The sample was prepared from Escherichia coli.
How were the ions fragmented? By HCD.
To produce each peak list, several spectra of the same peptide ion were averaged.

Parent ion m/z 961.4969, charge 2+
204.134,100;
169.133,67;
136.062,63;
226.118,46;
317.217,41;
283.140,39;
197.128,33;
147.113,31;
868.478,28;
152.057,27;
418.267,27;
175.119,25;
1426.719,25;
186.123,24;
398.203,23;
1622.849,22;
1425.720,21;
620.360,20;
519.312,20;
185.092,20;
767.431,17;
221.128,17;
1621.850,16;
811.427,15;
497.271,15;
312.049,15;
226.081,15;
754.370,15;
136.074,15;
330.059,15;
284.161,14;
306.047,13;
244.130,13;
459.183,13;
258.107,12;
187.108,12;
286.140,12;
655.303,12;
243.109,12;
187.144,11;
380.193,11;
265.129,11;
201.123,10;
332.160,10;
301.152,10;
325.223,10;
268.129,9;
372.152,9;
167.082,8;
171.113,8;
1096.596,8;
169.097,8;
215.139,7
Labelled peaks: y1 147.113, PV-CO internal 169.133, LG internal 171.113, y2-H2O 186.123, y2-NH3 187.108, TL-CO internal 187.144, PV internal 197.128, VT internal 201.123, y2 204.134, TL internal 215.139, NQ internal 243.109, DK internal 244.130, QE internal 258.107, b3-H2O 283.140, PVS internal 284.161, b3 301.152, y3 317.217, KPV internal 325.223, NQE internal 372.152, b4-H2O 380.193, b4 398.203, y4 418.267, SNQE internal 459.183, b5 497.271, y5 519.312, y6 620.360, PVSNQE internal 655.303, y7 767.431, y15(2+) 811.427, y8 868.478, y10 1096.596, y13 1425.720, y13 M+1 1426.719, y15 1621.850, y15 M+1 1622.849
Peptide call: GDKPVSNQEVTFTTTLGK (confidence 99%)
Mods: none; Elemental formula: C83H136N22O30; Monoisotopic mass: 1920.9793 Da; Matched intensity: 69%; Stretches of unproven order: G1-K3, S6-Q8, E9-V10